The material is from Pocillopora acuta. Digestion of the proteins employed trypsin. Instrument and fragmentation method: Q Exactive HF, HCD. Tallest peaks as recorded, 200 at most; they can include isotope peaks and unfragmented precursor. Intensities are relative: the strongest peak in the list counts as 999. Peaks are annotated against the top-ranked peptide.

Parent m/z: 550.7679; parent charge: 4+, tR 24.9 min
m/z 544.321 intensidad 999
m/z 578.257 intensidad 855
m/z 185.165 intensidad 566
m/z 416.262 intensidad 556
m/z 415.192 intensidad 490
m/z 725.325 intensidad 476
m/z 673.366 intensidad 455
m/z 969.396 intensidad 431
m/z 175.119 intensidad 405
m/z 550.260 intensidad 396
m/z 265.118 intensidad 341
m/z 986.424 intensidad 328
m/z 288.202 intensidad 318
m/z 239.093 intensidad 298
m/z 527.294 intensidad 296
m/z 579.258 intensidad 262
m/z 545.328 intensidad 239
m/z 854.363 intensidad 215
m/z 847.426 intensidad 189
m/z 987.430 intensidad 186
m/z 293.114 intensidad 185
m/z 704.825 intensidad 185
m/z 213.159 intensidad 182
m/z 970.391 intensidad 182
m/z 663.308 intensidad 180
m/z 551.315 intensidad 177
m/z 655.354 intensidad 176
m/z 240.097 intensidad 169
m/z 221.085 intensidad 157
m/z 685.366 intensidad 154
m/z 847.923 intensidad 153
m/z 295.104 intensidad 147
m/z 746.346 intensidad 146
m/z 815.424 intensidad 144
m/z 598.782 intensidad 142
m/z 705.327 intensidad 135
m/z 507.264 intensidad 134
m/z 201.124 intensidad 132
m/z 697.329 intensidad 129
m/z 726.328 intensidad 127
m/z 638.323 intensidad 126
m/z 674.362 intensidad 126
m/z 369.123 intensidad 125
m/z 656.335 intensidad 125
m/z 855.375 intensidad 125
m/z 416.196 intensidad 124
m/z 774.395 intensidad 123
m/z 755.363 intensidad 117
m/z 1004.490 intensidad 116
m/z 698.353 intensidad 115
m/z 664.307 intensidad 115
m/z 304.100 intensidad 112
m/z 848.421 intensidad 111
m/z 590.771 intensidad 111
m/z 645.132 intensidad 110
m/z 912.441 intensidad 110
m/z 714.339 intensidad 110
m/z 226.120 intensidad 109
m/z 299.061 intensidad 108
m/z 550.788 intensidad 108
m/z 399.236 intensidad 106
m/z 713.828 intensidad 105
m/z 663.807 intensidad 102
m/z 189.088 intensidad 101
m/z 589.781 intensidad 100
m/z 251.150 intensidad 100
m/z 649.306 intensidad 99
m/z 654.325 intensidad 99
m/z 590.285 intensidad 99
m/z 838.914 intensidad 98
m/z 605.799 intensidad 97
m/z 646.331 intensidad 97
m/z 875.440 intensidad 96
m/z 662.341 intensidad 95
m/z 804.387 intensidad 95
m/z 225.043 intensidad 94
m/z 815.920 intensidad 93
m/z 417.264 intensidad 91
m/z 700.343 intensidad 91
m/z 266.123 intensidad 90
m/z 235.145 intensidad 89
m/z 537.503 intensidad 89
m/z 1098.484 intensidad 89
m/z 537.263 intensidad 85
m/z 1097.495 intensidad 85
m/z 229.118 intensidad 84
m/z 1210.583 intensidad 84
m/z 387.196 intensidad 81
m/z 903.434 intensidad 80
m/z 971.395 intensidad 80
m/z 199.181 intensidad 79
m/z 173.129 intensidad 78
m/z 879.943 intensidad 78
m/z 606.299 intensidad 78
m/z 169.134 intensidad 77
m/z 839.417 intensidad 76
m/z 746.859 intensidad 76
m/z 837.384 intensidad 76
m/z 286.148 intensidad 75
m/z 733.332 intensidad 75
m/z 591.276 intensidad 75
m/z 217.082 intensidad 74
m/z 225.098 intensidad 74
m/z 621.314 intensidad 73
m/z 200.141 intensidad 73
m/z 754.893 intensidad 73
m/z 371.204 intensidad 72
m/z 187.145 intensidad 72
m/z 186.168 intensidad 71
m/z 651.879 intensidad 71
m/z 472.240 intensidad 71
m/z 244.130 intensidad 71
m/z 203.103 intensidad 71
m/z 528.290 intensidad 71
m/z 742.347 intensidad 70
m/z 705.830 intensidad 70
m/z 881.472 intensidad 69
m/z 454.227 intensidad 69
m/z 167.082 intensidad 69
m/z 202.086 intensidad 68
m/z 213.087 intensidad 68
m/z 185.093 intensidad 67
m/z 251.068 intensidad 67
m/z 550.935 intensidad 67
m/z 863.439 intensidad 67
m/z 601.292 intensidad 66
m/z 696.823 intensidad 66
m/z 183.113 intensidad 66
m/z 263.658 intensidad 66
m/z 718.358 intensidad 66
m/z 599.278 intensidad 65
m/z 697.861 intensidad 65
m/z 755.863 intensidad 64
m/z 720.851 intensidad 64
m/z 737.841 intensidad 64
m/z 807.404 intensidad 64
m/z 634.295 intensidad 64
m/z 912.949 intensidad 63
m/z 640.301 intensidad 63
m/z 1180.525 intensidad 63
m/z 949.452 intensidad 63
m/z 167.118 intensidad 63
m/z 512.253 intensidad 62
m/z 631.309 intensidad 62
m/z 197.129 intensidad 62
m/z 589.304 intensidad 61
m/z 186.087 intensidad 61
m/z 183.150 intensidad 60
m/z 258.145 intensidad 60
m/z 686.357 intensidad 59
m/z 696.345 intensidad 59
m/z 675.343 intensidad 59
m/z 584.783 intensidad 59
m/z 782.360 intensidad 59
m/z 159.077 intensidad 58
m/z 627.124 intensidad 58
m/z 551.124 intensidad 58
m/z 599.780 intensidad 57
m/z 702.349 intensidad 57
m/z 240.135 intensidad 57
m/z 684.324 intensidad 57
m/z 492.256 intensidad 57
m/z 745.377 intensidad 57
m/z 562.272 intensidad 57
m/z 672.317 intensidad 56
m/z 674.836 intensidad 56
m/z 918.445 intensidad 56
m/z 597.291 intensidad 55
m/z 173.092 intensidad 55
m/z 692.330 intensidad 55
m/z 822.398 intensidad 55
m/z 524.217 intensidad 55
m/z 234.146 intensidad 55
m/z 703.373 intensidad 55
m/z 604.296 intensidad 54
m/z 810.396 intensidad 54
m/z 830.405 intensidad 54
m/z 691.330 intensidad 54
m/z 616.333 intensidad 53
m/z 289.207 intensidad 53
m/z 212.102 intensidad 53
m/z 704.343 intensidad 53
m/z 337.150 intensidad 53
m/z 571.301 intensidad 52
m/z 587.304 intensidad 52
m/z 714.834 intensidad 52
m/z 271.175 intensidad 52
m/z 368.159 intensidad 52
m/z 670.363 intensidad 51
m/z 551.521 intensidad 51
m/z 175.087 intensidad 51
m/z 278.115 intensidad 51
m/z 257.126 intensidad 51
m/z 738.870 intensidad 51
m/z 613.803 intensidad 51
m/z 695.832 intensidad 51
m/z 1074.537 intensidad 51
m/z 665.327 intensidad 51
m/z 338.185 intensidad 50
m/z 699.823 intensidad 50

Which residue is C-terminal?
Arginine (R)

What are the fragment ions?
mz,ion
175.119,y1
288.202,y2
416.262,y3
544.321,y4
673.366,y5
774.395,y6
1004.490,y8
616.333,y10^2
286.148,b2
415.192,b3
578.257,b4
725.325,b5
854.363,b6
969.396,b7
1097.495,b8
598.782,b9^2
663.308,b10^2
713.828,b11^2
271.175,y2-17
399.236,y3-17
527.294,y4-17
655.354,y5-18
656.335,y5-17
665.327,y11-17^2
949.452,y15-17^2
589.781,b9-18^2
704.825,b11-18^2
387.196,a3
550.260,a4
697.329,a5
185.093,internal TT-18
201.124,internal VE-28
203.103,internal TT
229.118,internal VE
244.130,internal DK
257.126,internal QQ
265.118,internal EY-28
293.114,internal EY
472.240,internal EDKV
266.123,internal EY-28 M+1
289.207,y2 M+1
416.196,b3 M+1
417.264,y3 M+1
545.328,y4 M+1
579.258,b4 M+1
590.285,b9-18^2 M+1
599.278,b9^2 M+1
599.780,b9^2 M+2
663.807,b10^2 M+1
664.307,b10^2 M+2
705.327,b11-18^2 M+1
705.830,b11-18^2 M+2
726.328,b5 M+1

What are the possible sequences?
REEYFEDKVETTEQQIR
Certainty: secure, 99%

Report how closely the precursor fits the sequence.
Taking 550.7684 as the calculated m/z, the error equals -0.9 ppm.

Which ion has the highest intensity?
The identity of the m/z 544.321 peak is y4: the last 4 residues (QQIR), charge 1+.

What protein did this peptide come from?
Uncharacterized protein (pdam_00015222, A0A3M6TAZ4, Pocillopora damicornis), residues 175 to 191.

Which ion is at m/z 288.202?
The peak at m/z 288.202 is the ion y2, which here means the last 2 residues (IR), charge 1+.